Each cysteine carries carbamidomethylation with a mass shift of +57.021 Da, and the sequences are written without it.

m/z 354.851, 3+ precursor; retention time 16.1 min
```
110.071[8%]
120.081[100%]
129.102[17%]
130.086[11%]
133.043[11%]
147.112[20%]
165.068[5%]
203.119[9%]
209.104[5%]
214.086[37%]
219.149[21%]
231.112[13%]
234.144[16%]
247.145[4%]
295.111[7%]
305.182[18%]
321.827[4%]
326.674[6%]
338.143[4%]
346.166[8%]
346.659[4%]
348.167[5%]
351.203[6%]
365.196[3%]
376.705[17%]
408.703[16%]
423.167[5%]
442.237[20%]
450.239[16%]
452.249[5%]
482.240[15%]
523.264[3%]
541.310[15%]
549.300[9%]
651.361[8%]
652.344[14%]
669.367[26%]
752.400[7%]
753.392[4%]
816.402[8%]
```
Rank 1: VFM[Oxidation]QVHASK
Posterior probability: 99%
Close rivals: none close
PTMs: oxidation on M3; Cleavages seen: 8 of 8; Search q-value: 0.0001; Precursor neutral mass: 1061.531 Da; Order not shown by the fragments: none
Labelled peaks: y1 = 147.112, y2 = 234.144, y3 = 305.182, y4 = 442.237, y5 = 541.310, y6 = 669.367, y7 = 816.402, y7^2+ = 408.703, y8^2+ = 482.240, y8^3+ = 321.827, b2 = 247.145, y1-18 = 129.102, y1-17 = 130.086, y6-18 = 651.361, y6-17 = 652.344, y6-17^2+ = 326.674, y7-64 = 752.400, y7-64^2+ = 376.705, y8-64^2+ = 450.239, a2 = 219.149, int HA = 209.104, int FM[Oxidation] = 295.111, int QVH = 365.196, int FM[Oxidation]Q = 423.167, imm. H = 110.071, imm. F = 120.081

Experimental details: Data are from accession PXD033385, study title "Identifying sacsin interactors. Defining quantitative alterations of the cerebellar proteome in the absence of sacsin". Organisms in this study: Homo sapiens and Mus musculus. Sample conditions: strain: C57BL/6; material: cerebellum; genotype: wild type; extract: whole tissue lysate (8 M urea); method: Orbitrap Exploris 480. The peptides result from digestion with trypsin. MS/MS fragmentation: HCD.